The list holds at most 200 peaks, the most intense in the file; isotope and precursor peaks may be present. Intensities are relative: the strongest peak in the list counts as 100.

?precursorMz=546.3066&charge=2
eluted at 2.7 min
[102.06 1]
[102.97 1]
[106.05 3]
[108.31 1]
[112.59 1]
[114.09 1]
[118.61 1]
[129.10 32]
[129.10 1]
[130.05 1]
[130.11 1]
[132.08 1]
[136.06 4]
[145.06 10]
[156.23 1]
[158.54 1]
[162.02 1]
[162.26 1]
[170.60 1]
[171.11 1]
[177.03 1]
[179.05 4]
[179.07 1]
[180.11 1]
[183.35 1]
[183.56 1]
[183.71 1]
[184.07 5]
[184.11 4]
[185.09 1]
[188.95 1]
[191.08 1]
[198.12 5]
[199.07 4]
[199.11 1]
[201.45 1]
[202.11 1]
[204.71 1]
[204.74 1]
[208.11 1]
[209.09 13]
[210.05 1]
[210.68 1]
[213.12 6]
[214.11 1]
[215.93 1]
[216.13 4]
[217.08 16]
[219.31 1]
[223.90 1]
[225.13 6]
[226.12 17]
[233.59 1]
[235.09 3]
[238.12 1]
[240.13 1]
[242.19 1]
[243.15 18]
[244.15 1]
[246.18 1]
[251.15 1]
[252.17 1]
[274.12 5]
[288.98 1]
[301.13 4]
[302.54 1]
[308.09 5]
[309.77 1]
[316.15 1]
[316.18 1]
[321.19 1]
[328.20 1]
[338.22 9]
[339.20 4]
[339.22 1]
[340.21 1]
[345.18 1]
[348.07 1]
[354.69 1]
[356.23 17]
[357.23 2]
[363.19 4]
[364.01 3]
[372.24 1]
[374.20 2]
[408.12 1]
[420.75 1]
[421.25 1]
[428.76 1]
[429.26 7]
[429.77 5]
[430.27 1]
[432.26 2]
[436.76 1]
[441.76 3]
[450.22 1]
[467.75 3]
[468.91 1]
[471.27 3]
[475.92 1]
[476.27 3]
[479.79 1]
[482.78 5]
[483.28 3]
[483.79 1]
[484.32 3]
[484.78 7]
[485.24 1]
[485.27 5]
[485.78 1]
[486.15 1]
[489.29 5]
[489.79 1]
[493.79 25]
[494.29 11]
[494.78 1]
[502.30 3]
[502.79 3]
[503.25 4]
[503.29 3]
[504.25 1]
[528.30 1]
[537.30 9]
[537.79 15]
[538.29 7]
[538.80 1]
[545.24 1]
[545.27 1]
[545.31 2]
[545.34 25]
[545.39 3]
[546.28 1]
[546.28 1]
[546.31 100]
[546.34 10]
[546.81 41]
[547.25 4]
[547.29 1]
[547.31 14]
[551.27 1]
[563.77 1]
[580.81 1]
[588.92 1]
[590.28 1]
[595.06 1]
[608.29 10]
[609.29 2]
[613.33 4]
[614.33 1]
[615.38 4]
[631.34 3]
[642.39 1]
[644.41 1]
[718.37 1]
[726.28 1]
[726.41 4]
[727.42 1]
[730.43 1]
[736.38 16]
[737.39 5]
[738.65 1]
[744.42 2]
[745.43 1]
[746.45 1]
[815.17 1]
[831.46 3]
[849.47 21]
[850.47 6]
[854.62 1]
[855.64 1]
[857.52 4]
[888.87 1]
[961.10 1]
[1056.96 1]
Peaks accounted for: y1 +S at 106.05 | y2 +E at 235.09 | y3 +K at 363.19 | y4 +S at 450.22 | y5 +T at 551.27 | y6 +G at 608.29 | y7 +K at 736.38 | y8 +L at 849.47 | y9++ +K at 489.29 | b2 +NK at 243.15 | b3 +L at 356.23 | b4 +K at 484.32 | b6 +GT at 642.39 | b8 +SK at 857.52 | b8++ at 429.26 | b9++ +E at 493.79 | y2-H2O at 217.08 | y3-H2O at 345.18 | y6-H2O at 590.28 | y7-H2O at 718.37 | y8-H2O at 831.46 | b2-H2O at 225.13 | b2-NH3 at 226.12 | b3-H2O at 338.22 | b3-NH3 at 339.20 | b8-NH3++ at 420.75 | b9-H2O++ at 484.78 | b9-NH3++ at 485.27 | precursor-H2O++ at 537.30 | precursor-NH3++ at 537.79 | precursor++ at 546.31 | internal-SK-H2O at 198.12 | internal-SK at 216.13 | internal-KL at 242.19 | internal-KGTS at 374.20 | imm. E at 102.06 | b2 M+1 at 244.15 | b3-H2O M+1 at 339.22 | b3-NH3 M+1 at 340.21 | b3 M+1 at 357.23 | b8-NH3++ M+1 at 421.25 | b8++ M+1 at 429.77 | b8++ M+2 at 430.27 | y9++ M+1 at 489.79 | b9++ M+1 at 494.29 | precursor-NH3++ M+1 at 538.29 | precursor-NH3++ M+2 at 538.80 | precursor++ M+1 at 546.81 | precursor++ M+2 at 547.31 | y6 M+1 at 609.29 | y7 M+1 at 737.39 | y8 M+1 at 850.47
Proposed peptide: NKLKGTSKES
Est. probability: 99%
Calculated mass: 1090.5982 Da; Precursor error: +0.4 ppm; Matched intensity: 62%; Residues the ladder does not order: none

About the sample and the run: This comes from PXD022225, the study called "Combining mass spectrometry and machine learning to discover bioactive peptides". The sample material stems from Mus musculus. These peptides were analyzed without prior protease digestion. Fragmentation type: HCD.